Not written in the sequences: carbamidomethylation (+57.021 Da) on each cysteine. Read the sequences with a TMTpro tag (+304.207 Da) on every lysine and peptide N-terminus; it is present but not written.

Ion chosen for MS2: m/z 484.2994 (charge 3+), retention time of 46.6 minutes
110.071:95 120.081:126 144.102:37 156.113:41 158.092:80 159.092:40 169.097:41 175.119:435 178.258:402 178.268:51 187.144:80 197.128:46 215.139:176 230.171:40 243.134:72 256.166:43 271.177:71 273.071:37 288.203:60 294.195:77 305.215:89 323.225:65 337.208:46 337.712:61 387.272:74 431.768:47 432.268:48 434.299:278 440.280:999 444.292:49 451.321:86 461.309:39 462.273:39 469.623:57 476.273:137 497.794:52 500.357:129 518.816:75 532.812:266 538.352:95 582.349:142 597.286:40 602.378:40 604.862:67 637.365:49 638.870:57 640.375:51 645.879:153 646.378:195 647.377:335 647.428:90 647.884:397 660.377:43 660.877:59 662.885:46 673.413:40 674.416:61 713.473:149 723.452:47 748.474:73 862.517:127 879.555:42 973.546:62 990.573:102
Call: RQNTFLVLR (99%)
Matched intensity: 30% | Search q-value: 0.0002 | Source protein: Aspartate--tRNA ligase, mitochondrial (Dars2, Q8BIP0) | Taxon: Mus musculus | Residues the ladder does not order: none
Fragment matches:
* 120.081 = immonium F
* 158.092 = y1-NH3
* 175.119 = y1
* 271.177 = y2-NH3
* 288.203 = y2
* 305.215 = tag ion
* 387.272 = y3
* 431.768 = y7 2+
* 432.268 = y7 2+ iso1
* 476.273 = b5 2+
* 500.357 = y4
* 532.812 = b6 2+
* 582.349 = b7 2+
* 647.428 = y5
* 748.474 = y6
* 862.517 = y7
* 973.546 = y8-NH3
* 990.573 = y8

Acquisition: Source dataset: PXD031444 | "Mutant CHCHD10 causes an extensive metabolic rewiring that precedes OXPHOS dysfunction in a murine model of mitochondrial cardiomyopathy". Sample: Mus musculus. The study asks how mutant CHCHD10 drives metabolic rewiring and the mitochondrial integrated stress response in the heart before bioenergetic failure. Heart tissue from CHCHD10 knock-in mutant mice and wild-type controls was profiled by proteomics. Sample conditions: material: heart. Proteins were digested with trypsin. Data were collected with HCD fragmentation on Orbitrap Fusion Lumos.